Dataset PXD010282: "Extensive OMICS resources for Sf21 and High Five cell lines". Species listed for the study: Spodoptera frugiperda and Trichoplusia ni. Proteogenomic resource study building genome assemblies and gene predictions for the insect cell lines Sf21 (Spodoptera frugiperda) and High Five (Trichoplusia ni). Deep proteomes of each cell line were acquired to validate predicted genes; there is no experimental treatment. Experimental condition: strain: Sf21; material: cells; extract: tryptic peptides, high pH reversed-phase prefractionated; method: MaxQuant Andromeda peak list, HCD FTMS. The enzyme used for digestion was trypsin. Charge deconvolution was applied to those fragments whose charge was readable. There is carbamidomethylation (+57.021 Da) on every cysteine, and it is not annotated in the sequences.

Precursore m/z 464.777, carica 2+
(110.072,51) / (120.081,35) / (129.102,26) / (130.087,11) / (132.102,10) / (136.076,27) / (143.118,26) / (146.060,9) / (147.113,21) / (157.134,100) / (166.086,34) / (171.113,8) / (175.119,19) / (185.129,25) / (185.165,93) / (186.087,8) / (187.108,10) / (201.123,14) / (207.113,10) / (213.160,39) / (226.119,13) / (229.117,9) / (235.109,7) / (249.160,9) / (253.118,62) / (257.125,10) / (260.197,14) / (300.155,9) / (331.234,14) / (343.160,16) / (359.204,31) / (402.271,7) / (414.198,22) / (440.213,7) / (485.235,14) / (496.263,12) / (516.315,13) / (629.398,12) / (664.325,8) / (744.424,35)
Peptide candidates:
1) ALDINAALK [0.99]
Formula: C41H73N11O13; Calculated mass: 927.5389 Da; Matched intensity: 37%; Cleavages seen: 7 of 8; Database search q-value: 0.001; Neutral mass: 927.539 Da
Fragment annotation: 157.134: a2, 744.424: y7, 129.102: y1-H2O, 185.129: b2, 414.198: internal-DINA, 147.113: y1, 343.160: internal-DIN, 331.234: y3, 260.197: y2, 516.315: y5, 629.398: y6, 130.087: y1-NH3, 257.125: internal-NAA, 300.155: b3, 402.271: y4